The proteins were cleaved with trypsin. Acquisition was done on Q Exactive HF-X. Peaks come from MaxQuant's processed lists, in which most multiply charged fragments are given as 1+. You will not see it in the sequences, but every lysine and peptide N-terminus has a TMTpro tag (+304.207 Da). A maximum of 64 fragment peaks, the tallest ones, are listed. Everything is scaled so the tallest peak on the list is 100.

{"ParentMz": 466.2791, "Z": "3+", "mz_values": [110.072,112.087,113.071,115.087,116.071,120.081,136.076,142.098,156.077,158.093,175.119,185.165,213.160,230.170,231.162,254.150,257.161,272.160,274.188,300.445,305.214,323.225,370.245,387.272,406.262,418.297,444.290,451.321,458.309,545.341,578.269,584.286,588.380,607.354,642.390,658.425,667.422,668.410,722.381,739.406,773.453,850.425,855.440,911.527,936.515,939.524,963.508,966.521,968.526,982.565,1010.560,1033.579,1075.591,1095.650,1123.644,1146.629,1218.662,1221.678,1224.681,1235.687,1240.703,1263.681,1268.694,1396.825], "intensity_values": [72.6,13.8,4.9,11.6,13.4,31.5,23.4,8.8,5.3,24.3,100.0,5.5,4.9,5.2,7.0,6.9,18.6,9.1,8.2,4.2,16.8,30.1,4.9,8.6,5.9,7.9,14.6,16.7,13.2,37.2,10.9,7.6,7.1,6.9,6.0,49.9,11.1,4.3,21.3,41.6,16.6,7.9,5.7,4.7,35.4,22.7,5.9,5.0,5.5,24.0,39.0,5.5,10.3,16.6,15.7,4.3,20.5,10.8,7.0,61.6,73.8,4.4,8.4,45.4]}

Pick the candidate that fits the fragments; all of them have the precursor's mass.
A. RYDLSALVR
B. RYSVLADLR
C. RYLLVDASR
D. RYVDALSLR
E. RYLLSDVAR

The answer is A, RYDLSALVR. Matching the b and y ions to the spectrum gives 13 for A, 4 for B, 4 for C, 4 for D and 4 for E.

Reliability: 99%
Explained peaks:
imm. R-NH3	112.087
imm. Y	136.076
y1-NH3	158.093
y1	175.119
int LV-CO	185.165
int LV	213.160
b1(2+)	231.162
int LSA-H2O	254.150
y2-NH3	257.161
int LSA	272.160
y2	274.188
intact tag	305.214
y3-NH3	370.245
y3	387.272
y4	458.309
y5	545.341
b2-NH3	607.354
y6	658.425
b3-NH3	722.381
b3	739.406
y7	773.453
a5	911.527
y8	936.515
b5	939.524
a6	982.565
b6	1010.560
a7	1095.650
b7	1123.644
parent	1396.825